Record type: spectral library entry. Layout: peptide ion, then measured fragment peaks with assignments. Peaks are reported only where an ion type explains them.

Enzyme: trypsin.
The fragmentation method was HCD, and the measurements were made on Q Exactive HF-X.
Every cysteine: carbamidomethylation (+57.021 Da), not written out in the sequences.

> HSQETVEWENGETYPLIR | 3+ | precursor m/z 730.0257
102.057 | 25% (E immonium)
110.073 | 13% (H immonium)
136.078 | 19% (Y immonium)
159.094 | 100% (W immonium)
172.074 | 8% (internal NG)
175.121 | 26% (y1)
225.102 | 9% (b2)
249.677 | 14% (y4++)
288.140 | 6% (internal EW-CO)
288.207 | 6% (y2)
298.122 | 14% (internal EW-H2O)
301.119 | 10% (internal ENG)
316.133 | 19% (internal EW)
481.321 | 8% (y4-NH3)
482.206 | 13% (b4)
498.346 | 99% (y4)
565.244 | 14% (b5-H2O)
583.256 | 19% (b5)
649.286 | 14% (b11++)
654.331 | 6% (a6)
661.412 | 44% (y5)
664.315 | 26% (b6-H2O)
682.326 | 36% (b6)
762.461 | 79% (y6)
793.362 | 12% (b7-H2O)
811.369 | 99% (b7)
891.505 | 19% (y7)
948.527 | 48% (y8)
979.439 | 7% (b8-H2O)
997.447 | 30% (b8)
1045.548 | 16% (y9-NH3)
1062.571 | 45% (y9)
1126.490 | 16% (b9)
1174.594 | 11% (y10-NH3)
1191.616 | 14% (y10)
Reliability: very strong, 99%

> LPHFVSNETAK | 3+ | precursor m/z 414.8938
101.109 | 5% (K immonium)
110.073 | 8% (H immonium)
120.082 | 6% (F immonium)
129.104 | 100% (y1-H2O)
130.088 | 24% (y1-NH3)
147.115 | 39% (y1)
201.126 | 10% (y2-NH3)
516.765 | 4% (y9++)
565.287 | 4% (y10++)
649.326 | 5% (y6)
895.462 | 6% (y8)
Reliability: very strong, 99%

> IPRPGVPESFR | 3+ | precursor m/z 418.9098
120.083 | 16% (F immonium)
175.121 | 30% (y1)
183.152 | 35% (a2)
211.147 | 26% (b2)
318.165 | 47% (y5++)
409.225 | 34% (y3)
521.327 | 33% (b5)
538.272 | 45% (y4)
571.317 | 100% (y10++)
592.401 | 37% (a6)
620.397 | 28% (b6)
635.323 | 41% (y5)
Reliability: very strong, 99%

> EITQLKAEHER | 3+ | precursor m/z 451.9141
102.057 | 31% (a1)
110.073 | 15% (H immonium)
175.121 | 31% (y1)
215.142 | 62% (a2)
230.117 | 42% (internal TQ)
326.175 | 20% (b3-H2O)
371.205 | 34% (y9+++)
385.206 | 37% (y6++)
441.226 | 21% (y3)
441.748 | 41% (y7++)
445.912 | 38% (prec-H2O+++)
496.774 | 22% (y8-H2O++)
497.267 | 41% (y8-NH3++)
556.304 | 100% (y9++)
570.265 | 20% (y4)
641.309 | 52% (y5)
769.405 | 27% (y6)
882.483 | 17% (y7)
Reliability: very strong, 99%

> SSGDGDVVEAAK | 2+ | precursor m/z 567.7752
102.057 | 41% (E immonium)
129.104 | 100% (y1-H2O)
130.088 | 38% (y1-NH3)
147.079 | 79% (a2)
147.115 | 67% (y1)
157.062 | 29% (b2-H2O)
175.074 | 63% (b2)
201.126 | 35% (y2-NH3)
214.085 | 31% (b3-H2O)
418.234 | 33% (y4)
517.302 | 40% (y5)
558.771 | 31% (prec-H2O++)
616.373 | 30% (y6)
903.458 | 42% (y9)
960.475 | 87% (y10)
Reliability: very strong, 99%

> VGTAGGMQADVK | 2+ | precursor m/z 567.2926
129.104 | 50% (a2)
130.088 | 11% (y1-NH3)
145.099 | 20% (internal TA-CO)
147.115 | 33% (y1)
157.099 | 23% (b2)
173.095 | 22% (internal TA)
240.137 | 26% (b3-H2O)
246.185 | 31% (y2)
258.149 | 29% (b3)
311.176 | 18% (b4-H2O)
432.252 | 13% (y4)
480.241 | 18% (y10-H2O++)
508.752 | 30% (y11-H2O++)
558.287 | 16% (prec-H2O++)
560.313 | 16% (y5)
748.377 | 25% (y7)
805.399 | 100% (y8)
876.436 | 41% (y9)
1034.508 | 28% (y11)
Reliability: very strong, 99%